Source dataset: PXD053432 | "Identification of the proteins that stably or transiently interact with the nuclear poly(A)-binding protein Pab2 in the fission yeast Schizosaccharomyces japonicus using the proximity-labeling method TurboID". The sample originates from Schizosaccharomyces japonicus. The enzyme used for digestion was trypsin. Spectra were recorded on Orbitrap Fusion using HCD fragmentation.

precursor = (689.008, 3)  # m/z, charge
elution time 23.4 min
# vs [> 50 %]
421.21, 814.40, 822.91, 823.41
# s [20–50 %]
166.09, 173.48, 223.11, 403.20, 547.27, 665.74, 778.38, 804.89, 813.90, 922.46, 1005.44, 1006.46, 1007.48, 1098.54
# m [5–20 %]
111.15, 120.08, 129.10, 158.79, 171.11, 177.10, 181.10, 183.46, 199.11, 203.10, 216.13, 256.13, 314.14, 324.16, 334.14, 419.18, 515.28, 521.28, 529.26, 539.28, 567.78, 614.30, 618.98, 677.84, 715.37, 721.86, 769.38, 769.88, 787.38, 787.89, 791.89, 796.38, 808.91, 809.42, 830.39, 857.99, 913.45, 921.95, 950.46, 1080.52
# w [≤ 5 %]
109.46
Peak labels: [(166.09, "y1 +F"), (223.11, "y2 +G"), (324.16, "y3 +T"), (421.21, "y4 +P"), (203.10, "b2 +TT"), (419.18, "b4 +ES"), (547.27, "b5 +K"), (715.37, "b7 +PA"), (830.39, "b8 +D"), (787.38, "b16^2"), (822.91, "b17^2 +A"), (921.95, "b19^2 +PT"), (950.46, "b20^2 +G"), (403.20, "y4-18"), (314.14, "b3-18"), (529.26, "b5-18"), (677.84, "b14-17^2"), (778.38, "b16-18^2"), (813.90, "b17-18^2"), (814.40, "b17-17^2"), (913.45, "b19-17^2"), (171.11, "int. PT-28"), (181.10, "int. PT-18"), (199.11, "int. PT"), (216.13, "int. SK"), (256.13, "int. PAS"), (120.08, "immonium F"), (787.89, "b16^2 iso1"), (823.41, "b17^2 iso1")]
Proposed peptide: TTESKPADKPASGTTTAPTGF
Match confidence: very strong, 99%
Monoisotopic mass: 2064.0011 Da; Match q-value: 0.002; Protein: Nucleoporin NSP1 (nsp1, B6K209); Position in protein: 309-329; Taxon: Schizosaccharomyces japonicus; Cleavage: one end was not made by the enzyme; Order not shown by the fragments: E3-S4, P6-A7, K9-T16